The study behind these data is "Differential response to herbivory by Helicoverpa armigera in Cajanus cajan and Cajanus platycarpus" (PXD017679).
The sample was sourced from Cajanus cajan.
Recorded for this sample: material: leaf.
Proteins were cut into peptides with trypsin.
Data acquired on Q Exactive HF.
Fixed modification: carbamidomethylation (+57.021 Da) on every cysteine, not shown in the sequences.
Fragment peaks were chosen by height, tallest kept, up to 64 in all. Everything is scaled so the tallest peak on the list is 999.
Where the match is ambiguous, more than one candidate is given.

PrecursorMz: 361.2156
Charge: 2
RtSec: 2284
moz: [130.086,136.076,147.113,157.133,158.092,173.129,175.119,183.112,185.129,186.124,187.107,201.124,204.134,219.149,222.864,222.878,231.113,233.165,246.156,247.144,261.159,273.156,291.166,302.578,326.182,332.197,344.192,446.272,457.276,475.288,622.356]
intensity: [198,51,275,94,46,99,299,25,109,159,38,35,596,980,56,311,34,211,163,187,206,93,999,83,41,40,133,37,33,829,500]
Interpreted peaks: 147.113 is y1, 204.134 is y2, 291.166 is y3, 475.288 is y5, 622.356 is y6, 247.144 is b2, 130.086 is y1-NH3, 186.124 is y2-H2O, 187.107 is y2-NH3, 273.156 is y3-H2O, 344.192 is y4-H2O, 457.276 is y5-H2O, 219.149 is a2, 157.133 is internal-LA-CO, 185.129 is internal-LA, 233.165 is internal-FL-CO, 261.159 is internal-FL, 332.197 is internal-FLA
Match: VFLASGK (prob. 0.99)
Molecular formula: C34H56N8O9
Monoisotopic mass: 720.4170 Da
Explained intensity: 82%
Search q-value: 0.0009
Order not shown by the fragments: L3-A4